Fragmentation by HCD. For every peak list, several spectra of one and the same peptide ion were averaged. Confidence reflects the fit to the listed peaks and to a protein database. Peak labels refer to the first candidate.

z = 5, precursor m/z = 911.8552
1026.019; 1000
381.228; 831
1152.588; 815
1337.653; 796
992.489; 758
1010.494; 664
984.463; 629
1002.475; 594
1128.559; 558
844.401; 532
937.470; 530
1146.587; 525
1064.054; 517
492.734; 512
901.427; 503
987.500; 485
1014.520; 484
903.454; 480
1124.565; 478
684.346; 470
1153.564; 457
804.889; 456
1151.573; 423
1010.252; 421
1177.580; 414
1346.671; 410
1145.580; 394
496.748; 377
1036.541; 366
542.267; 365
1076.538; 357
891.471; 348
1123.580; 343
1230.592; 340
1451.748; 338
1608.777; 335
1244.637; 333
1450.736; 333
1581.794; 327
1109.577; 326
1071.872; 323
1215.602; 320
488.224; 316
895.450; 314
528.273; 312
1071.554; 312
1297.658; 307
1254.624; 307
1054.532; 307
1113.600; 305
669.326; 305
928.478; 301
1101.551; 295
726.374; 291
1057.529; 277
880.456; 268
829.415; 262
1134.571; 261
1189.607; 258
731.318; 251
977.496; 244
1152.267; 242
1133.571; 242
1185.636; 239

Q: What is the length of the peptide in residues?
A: Peptide length = 41 residues.

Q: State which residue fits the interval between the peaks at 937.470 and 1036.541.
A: The gap comes to 99.071. The residue that fits is valine (V), residue mass 99.068.

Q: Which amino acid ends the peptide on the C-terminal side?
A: K (lysine).

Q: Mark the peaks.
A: 381.228 (y3 +PHK), 880.456 (y7), 937.470 (y8 +G), 1036.541 (y9 +V), 1151.573 (y10 +D), 1337.653 (y11 +W), 669.326 (y11^2), 1450.736 (y12 +I), 977.496 (y16^2), 1026.019 (y17^2 +P), 684.346 (y17^3), 1076.538 (y18^2 +T), 1133.571 (y19^2 +N), 1071.554 (y27^3), 1152.267 (y29^3 +EL), 731.318 (b8), 844.401 (b9 +L), 901.427 (b10 +G), 1002.475 (b11 +T), 1101.551 (b12 +V), 1230.592 (b13 +E), 1014.520 (b20^2), 1064.054 (b21^2 +V), 1145.580 (b22^2 +Y), 726.374 (y6-NH3), 895.450 (y15-NH3^2), 1124.565 (y19-H2O^2), 984.463 (b11-H2O), 492.734 (b11-H2O^2), 542.267 (b12-H2O^2), 1244.637 (b24-NH3^2), 488.224 (internal-PFDQ), 1071.872 (y27^3 isotope), 1152.588 (y29^3 isotope), 1451.748 (y12 isotope)

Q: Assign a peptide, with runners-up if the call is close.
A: SSGHFASGLGTVELTVALHYVYNTPFDQLIWDVGHQAYPHK
Reliability: 0.99
Lower-ranked matches: none

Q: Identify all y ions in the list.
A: y3, y7, y8, y9, y10, y11, y12, y16, y17, y18, y19, y27 and y29.

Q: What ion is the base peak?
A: The ion observed at m/z 1026.019 is y17^2. It represents the last 17 residues (PFDQLIWDVGHQAYPHK), charge 2+.